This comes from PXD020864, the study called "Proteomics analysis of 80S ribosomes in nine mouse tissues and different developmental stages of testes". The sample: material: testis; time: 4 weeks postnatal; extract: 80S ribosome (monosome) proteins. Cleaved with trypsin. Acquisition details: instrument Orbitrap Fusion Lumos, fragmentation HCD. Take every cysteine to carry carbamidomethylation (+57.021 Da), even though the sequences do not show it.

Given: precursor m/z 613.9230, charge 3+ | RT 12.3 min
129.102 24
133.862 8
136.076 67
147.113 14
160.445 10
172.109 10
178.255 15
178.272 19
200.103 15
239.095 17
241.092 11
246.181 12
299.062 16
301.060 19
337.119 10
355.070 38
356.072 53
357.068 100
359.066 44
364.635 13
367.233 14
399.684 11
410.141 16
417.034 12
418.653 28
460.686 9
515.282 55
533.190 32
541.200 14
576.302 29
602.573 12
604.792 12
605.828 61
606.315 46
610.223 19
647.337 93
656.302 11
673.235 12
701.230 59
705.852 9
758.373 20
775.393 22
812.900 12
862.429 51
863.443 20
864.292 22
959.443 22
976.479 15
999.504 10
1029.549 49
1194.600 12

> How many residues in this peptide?
The peptide is 16 residues long.

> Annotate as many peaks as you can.
147.11,y1
246.18,y2
576.30,y5
647.34,y6
775.39,y7
862.43,y8
976.48,y9
541.20,b5
701.23,b6
864.29,b7
533.19,b9²⁺
129.10,y1-H2O
758.37,y7-NH3
959.44,y9-NH3
673.24,a6
136.08,imm Y

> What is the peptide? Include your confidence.
SDHSNCYNSQANDTVK
Match confidence: very high
Alternative assignments: -

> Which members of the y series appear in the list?
y1, y2, y5, y6, y7, y8 and y9.

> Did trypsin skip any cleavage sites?
No, none.